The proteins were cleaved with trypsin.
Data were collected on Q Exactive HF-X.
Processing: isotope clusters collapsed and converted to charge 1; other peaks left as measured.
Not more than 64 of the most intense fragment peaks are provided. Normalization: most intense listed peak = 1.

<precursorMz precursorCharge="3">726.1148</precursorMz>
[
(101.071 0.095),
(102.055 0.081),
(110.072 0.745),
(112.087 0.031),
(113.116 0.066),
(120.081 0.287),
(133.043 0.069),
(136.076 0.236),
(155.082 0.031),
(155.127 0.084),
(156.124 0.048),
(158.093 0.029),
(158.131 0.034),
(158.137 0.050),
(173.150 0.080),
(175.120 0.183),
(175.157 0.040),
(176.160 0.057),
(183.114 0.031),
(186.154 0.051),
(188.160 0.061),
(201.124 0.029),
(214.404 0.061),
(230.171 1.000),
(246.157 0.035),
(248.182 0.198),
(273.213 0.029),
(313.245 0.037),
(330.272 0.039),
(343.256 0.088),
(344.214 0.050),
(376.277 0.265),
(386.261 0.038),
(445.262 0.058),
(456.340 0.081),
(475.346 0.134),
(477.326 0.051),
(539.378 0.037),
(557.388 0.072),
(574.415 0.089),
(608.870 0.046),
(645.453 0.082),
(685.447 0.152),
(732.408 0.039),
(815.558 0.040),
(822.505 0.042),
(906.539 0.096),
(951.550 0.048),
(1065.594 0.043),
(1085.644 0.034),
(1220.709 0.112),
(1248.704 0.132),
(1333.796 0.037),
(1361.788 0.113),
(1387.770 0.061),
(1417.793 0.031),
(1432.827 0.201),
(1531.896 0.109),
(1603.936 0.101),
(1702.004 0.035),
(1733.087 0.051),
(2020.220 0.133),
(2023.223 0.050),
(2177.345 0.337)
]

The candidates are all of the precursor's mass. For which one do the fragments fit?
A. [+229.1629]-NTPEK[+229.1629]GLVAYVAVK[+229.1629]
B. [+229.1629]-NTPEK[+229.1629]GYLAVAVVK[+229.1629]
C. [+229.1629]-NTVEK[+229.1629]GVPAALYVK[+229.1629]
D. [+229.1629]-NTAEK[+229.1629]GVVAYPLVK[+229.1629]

[+229.1629]-NTPEK[+229.1629]GYLAVAVVK[+229.1629] (B). How many b and y ions match? 8 for A, 13 for B, 5 for C and 5 for D.

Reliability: almost certain, 99%
Fragment ions: 376.277 y1, 475.346 y2, 574.415 y3, 645.453 y4, 815.558 y6, 344.214 b1, 445.262 b2, 1085.644 b6, 1248.704 b7, 1361.788 b8, 1432.827 b9, 1531.896 b10, 1702.004 b12, 557.388 y3-17, 1220.709 a7, 1333.796 a8, 102.055 imm E, 136.076 imm Y, 230.171 whole tag